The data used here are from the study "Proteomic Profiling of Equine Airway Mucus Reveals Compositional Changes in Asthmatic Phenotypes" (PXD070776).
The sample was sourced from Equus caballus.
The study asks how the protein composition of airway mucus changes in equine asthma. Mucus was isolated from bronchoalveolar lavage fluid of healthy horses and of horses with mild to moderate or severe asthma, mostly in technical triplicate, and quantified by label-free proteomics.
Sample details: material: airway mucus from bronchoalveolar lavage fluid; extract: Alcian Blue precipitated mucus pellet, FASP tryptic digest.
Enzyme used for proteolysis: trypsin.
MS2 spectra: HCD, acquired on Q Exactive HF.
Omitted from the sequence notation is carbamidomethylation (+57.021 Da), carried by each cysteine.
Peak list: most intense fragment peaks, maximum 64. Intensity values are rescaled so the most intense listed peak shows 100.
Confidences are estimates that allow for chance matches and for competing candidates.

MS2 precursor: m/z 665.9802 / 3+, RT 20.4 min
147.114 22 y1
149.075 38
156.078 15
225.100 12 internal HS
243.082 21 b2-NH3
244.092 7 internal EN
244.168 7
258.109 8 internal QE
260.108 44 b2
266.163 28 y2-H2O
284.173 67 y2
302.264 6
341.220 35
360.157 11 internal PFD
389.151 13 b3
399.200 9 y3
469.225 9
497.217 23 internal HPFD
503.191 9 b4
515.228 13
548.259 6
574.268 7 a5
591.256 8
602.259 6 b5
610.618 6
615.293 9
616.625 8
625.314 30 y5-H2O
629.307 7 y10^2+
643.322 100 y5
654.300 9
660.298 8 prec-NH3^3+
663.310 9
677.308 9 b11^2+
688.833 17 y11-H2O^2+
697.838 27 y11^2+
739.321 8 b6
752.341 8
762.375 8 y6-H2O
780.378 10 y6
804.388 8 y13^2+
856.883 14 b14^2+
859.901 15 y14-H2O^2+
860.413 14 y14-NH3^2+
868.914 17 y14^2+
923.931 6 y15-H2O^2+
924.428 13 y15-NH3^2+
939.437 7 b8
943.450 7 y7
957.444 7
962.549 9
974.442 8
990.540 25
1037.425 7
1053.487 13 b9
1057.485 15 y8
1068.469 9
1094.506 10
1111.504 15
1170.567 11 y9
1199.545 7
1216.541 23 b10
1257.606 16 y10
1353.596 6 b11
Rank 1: MQENVHSINYHPFDHK
Assignment confidence: almost certain, 99%
Modifications: none | Precursor mass error: +6.5 ppm | From protein: Olfactomedin 4 (OLFM4, F7DPZ6) | Residues: 463-478 | Order not fixed by the main ion series: M1-Q2, P12-F13